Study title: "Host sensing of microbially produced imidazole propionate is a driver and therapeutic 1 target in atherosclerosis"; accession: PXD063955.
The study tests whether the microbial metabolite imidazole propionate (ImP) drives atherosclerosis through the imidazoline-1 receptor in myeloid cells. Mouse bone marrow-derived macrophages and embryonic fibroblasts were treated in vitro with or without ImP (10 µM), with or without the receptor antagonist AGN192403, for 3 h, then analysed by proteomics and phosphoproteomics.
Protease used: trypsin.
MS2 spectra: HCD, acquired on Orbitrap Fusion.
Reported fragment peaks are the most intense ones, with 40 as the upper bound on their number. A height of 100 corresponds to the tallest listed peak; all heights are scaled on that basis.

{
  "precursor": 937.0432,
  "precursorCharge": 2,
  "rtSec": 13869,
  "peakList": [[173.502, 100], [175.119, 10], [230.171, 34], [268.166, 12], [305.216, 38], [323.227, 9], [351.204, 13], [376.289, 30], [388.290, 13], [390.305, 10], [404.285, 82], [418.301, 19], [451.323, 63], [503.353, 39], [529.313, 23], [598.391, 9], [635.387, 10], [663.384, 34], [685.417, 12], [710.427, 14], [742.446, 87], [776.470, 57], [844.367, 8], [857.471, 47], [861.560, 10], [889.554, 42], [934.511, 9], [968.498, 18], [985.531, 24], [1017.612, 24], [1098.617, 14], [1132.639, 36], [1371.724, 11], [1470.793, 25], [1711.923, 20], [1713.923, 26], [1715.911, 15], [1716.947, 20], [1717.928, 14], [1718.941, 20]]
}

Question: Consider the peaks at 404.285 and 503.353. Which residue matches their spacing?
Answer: The peaks are 99.068 apart, matching valine (V) with residue mass 99.068.

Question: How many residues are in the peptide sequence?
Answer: Peptide length = 11 residues.

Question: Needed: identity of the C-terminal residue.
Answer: Residue: lysine (K).

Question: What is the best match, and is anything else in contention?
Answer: [TMTpro]-VVC[Carbamidomethyl]LIQNGSFK[TMTpro], 90%

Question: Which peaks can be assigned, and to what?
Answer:
305.216	intact tag
376.289	a1
404.285	b1
451.323	y1
503.353	b2
598.391	y2
635.387	a3
663.384	b3
685.417	y3
742.446	y4
776.470	b4
861.560	a5
889.554	b5
1017.612	b6

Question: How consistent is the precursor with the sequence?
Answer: The calculated m/z is 937.0467, so the error is -3.7 ppm.

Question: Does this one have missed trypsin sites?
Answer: None were missed.